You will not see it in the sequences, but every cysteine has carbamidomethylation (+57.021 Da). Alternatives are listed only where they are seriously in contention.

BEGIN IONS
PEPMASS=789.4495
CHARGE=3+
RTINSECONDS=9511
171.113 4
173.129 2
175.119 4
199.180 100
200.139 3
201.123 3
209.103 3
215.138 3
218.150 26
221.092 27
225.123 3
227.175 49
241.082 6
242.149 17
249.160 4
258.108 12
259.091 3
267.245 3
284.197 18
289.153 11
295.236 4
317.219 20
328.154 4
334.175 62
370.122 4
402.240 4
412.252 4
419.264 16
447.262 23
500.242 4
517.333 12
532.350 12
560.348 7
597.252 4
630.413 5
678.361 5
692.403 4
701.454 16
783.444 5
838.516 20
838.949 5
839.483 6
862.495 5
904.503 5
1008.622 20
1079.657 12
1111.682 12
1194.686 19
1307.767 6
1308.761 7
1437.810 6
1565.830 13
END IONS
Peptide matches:
#1 LIYGLLQEELDAGLHALSIVAK | almost certain
Mods: none | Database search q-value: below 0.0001 | Source protein: Fe-S metabolism associated domain-containing protein (LOC100779254, I1KI20) | Location: 363-384 | Organism: Glycine max
Labelled peaks: 218.150 [y(2) +AK]; 317.219 [y(3) +V]; 517.333 [y(5) +SI]; 630.413 [y(6) +L]; 701.454 [y(7) +A]; 838.516 [y(8) +H]; 1008.622 [y(10) +GL]; 1079.657 [y(11) +A]; 1194.686 [y(12) +D]; 1307.767 [y(13) +L]; 1565.830 [y(15) +EE]; 227.175 [b(2) +LI]; 447.262 [b(4) +YG]; 560.348 [b(5) +L]; 200.139 [y(2)-H2O]; 201.123 [y(2)-NH3]; 838.949 [y(16)-NH3++]; 199.180 [a(2)]; 419.264 [a(4)]; 532.350 [a(5)]; 171.113 [internal GL]; 209.103 [internal HA]; 221.092 [internal YG]; 241.082 [internal EE-H2O]; 242.149 [internal LQ]; 258.108 [internal QE]; 259.091 [internal EE]; 284.197 [internal GLL]; 334.175 [internal IYG]; 412.252 [internal GLLQ]; 1308.761 [y(13) iso1]

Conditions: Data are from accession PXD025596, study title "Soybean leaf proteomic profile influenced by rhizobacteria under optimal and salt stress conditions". Taxon: Glycine max. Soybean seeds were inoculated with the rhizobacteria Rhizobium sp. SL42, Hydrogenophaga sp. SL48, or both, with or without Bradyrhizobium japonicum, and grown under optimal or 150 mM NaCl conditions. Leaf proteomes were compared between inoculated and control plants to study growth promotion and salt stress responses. Leaf protein extracted with a plant total protein kit after methanol/acetone washes, tryptic digestion, shotgun LC-MS/MS on Orbitrap, Mascot search against soybean RefSeq. Recorded for this sample: material: leaf; setting: growth chamber, vermiculite; time: 28 days after planting. The protease used was trypsin. Measured on Q Exactive HF.